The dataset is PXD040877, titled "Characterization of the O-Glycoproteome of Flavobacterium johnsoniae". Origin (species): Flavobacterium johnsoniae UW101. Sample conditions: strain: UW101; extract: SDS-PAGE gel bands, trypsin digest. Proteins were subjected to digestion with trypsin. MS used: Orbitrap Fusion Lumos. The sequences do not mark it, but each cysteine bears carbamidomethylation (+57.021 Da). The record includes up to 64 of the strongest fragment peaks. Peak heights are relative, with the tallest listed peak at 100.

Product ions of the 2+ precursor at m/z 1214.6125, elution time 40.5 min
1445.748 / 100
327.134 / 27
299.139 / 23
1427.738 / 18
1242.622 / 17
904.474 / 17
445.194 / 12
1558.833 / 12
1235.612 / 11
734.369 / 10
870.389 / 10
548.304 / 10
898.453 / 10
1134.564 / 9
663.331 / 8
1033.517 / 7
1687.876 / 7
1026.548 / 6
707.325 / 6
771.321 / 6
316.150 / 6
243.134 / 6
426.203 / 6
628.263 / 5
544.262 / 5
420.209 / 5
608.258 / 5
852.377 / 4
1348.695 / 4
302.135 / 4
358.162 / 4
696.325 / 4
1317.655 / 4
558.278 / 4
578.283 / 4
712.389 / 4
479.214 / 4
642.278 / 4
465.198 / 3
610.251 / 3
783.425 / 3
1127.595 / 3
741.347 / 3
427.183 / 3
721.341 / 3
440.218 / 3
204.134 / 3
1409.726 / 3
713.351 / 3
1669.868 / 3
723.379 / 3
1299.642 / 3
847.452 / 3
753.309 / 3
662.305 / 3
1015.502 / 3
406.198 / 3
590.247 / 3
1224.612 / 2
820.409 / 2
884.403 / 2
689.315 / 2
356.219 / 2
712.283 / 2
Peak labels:
y2 204.134
int(LE) 243.134
a2 299.139
y3-17 302.135
int(SDL) 316.150
b2 327.134
int(LEI) 356.219
int(DLE) 358.162
y4 420.209
b3 426.203
int(SDLE) 445.194
int(YVSD) 465.198
y5 548.304
b5-18 610.251
b5 628.263
y6 663.331
a6 713.351
y14(2+) 723.379
y7 734.369
b6 741.347
y8 847.452
b7-18 852.377
b7 870.389
y9 904.474
y10-18 1015.502
y10 1033.517
y11 1134.564
y12 1235.612
y13 1348.695
y14-18 1427.738
y14 1445.748
y15 1558.833
y16-18 1669.868
y16 1687.876
Best match: YYVSDLEIPLTTEGLADKTDGK
Reliability: secure
Mods: none; Monoisotopic mass: 2427.2057 Da; Mass error: +2.0 ppm; Intensity explained: 74%; Cleavages seen: 17 of 21; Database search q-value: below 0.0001; Taxon: Flavobacterium johnsoniae; Neutral mass: 2427.210 Da